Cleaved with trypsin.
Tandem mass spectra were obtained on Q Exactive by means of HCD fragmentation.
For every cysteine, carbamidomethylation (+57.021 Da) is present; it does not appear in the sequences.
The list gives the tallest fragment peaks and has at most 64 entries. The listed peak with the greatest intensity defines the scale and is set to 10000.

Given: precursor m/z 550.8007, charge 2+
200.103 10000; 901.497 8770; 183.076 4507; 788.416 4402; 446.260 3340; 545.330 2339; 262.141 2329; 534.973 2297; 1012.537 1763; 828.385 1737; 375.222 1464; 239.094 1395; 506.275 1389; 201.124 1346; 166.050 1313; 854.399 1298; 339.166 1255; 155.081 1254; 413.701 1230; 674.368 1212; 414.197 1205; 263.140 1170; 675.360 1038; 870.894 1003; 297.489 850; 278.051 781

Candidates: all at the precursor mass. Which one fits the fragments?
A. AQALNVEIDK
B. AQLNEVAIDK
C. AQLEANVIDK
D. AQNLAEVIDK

Result: B, AQLNEVAIDK.

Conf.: 0.99
Peak assignments: 262.14 = y2, 375.22 = y3, 446.26 = y4, 545.33 = y5, 674.37 = y6, 788.42 = y7, 901.50 = y8, 200.10 = b2, 1012.54 = y9-NH3, 506.28 = y9-H2O++, 183.08 = b2-NH3, 414.20 = int NEVA